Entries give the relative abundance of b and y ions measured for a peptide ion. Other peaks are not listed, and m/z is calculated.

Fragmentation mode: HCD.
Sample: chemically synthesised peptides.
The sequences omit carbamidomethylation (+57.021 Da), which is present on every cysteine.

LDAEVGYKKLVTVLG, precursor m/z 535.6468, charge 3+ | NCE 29
```
> 189.123/64 y2
> 229.118/67 b2
> 288.192/3 y3
> 300.155/28 b3
> 389.239/2 y4
> 429.198/26 b4
> 528.266/10 b5
> 539.337/4 y10 2+
> 559.316/5 b10 2+
> 585.288/5 b6
> 588.871/13 y11 2+
> 608.850/11 b11 2+
> 653.392/6 y12 2+
> 659.374/12 b12 2+
> 688.911/64 y13 2+
> 708.909/29 b13 2+
> 729.487/2 y7
> 746.424/100 y14 2+
> 748.351/2 b7
> 857.582/2 y8
> 1004.541/3 b9
> 1077.667/4 y10
> 1117.625/4 b10
> 1176.735/1 y11
> 1216.694/3 b11
```

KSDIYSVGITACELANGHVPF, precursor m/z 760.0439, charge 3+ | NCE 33
```
> 166.086/32 y1
> 216.134/3 b2
> 263.139/100 y2
> 331.161/4 b3
> 362.207/9 y3
> 425.719/8 b8 2+
> 444.245/10 b4
> 482.261/3 b9 2+
> 499.266/3 y4
> 532.785/15 b10 2+
> 556.288/10 y5
> 568.303/2 b11 2+
> 607.309/15 b5
> 670.331/11 y6
> 694.341/15 b6
> 741.368/14 y7
> 743.361/4 y14 2+
> 793.409/26 b7
> 850.430/39 b8
> 854.452/12 y8
> 958.962/7 b18 2+
> 963.515/25 b9
> 983.495/7 y9
> 1064.562/10 b10
> 1135.599/9 b11
> 1143.525/5 y10
> 1214.562/3 y11
```

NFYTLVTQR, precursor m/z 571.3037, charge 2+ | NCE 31
```
> 175.119/6 y1
> 262.119/24 b2
> 303.178/4 y2
> 404.225/18 y3
> 425.182/18 b3
> 503.294/29 y4
> 526.230/2 b4
> 616.378/30 y5
> 717.425/77 y6
> 880.489/100 y7
> 1027.557/2 y8
```

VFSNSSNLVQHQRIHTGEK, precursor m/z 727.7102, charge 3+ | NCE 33
```
> 147.113/4 y1
> 247.144/18 b2
> 333.177/4 y3
> 334.176/3 b3
> 434.225/10 y4
> 553.297/2 y9 2+
> 571.283/3 y5
> 617.326/3 y10 2+
> 723.402/4 y12 2+
> 780.424/8 y13 2+
> 823.940/19 y14 2+
> 867.456/27 y15 2+
> 924.477/24 y16 2+
> 924.977/16 b16 2+
> 967.993/100 y17 2+
> 1041.527/16 y18 2+
> 1105.586/4 y9
> 1233.645/4 y10
```